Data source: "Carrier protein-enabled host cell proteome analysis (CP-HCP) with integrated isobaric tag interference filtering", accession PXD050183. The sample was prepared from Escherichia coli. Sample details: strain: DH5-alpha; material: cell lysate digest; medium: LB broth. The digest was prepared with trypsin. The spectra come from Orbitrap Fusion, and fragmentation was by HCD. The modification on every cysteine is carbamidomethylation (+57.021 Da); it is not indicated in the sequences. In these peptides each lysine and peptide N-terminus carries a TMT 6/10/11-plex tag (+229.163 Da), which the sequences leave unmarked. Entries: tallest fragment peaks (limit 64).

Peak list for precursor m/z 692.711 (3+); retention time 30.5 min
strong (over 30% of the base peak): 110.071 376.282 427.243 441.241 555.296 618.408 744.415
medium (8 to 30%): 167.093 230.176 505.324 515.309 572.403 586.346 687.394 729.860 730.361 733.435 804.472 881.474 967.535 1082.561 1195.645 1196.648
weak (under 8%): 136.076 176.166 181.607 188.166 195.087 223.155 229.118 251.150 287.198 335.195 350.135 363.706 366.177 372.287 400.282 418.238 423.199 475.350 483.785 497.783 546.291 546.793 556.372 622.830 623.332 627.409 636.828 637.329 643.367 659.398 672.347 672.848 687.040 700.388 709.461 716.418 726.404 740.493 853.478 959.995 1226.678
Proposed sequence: GIDATGHIDYADLEK
Est. probability: 99%
Formula: C86[13C]8H148N20[15N]2O30 | Calculated monoisotopic mass: 2075.0941 Da | Backbone bonds with an ion: 14 of 14 | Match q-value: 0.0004 | Stretches of unproven order: none
Labelled peaks: 110.07 immonium H, 136.08 immonium Y, 167.09 int. GH-CO, 195.09 int. GH, 223.16 int. HI-CO, 229.12 int. ID, 251.15 int. HI, 287.20 b1, 350.14 int. DYA, 366.18 int. HID, 372.29 a2, 376.28 y1, 400.28 b2, 423.20 int. GHID, 441.24 b7^2, 497.78 b8^2, 505.32 y2, 515.31 b3, 546.29 b9-H2O^2, 546.79 b9-H2O^2 M+1, 555.30 b9^2, 586.35 b4, 618.41 y3, 636.83 b10^2, 637.33 b10^2 M+1, 659.40 a5, 672.35 b11^2, 672.85 b11^2 M+1, 687.04 prec-NH3^3, 687.39 b5, 716.42 a6, 726.40 b6-H2O, 729.86 b12^2, 730.36 b12^2 M+1, 733.44 y4, 744.42 b6, 804.47 y5, 853.48 a7, 881.47 b7, 967.54 y6, 1082.56 y7, 1195.65 y8, 1196.65 y8 M+1